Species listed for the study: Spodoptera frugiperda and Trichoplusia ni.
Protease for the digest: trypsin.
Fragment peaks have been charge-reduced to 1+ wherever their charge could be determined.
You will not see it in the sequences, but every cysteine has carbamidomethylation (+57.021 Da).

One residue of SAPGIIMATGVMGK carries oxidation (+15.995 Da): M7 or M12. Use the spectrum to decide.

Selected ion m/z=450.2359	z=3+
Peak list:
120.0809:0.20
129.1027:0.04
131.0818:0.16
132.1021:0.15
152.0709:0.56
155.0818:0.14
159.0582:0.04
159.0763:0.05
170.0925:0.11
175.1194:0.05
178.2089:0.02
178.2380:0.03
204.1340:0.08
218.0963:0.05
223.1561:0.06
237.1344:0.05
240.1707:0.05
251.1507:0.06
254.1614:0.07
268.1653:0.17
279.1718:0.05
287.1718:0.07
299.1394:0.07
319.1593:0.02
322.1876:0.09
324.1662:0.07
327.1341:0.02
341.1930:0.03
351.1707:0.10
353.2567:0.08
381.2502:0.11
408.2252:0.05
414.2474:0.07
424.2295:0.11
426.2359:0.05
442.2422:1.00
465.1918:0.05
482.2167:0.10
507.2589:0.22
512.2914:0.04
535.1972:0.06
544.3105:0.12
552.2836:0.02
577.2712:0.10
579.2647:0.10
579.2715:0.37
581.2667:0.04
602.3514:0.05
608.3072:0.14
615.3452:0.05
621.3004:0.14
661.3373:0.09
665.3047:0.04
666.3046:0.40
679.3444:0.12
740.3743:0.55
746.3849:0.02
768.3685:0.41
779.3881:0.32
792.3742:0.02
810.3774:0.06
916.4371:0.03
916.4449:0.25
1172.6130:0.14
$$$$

It is on M12, making the peptide SAPGIIMATGVM(+15.99)GK. Evidence: y5 at 507.2589, y6 at 608.3072 and y7 at 679.3444. Fits M12. Does not fit M7.

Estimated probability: 0.99
Peak assignments: 507.2589 [y5], 131.0818 [a2], 1172.6130 [y12-H2O], 608.3072 [y6], 544.3105 [y6-CH4SO], 679.3444 [y7], 351.1707 [y3], 661.3373 [y7-H2O], 204.1340 [y2], 287.1718 [y3-CH4SO], 810.3774 [y8], 159.0763 [b2], 426.2359 [b5], 408.2252 [b5-H2O], 615.3452 [y7-CH4SO], 129.1027 [y1-H2O], 792.3742 [y8-H2O], 746.3849 [y8-CH4SO]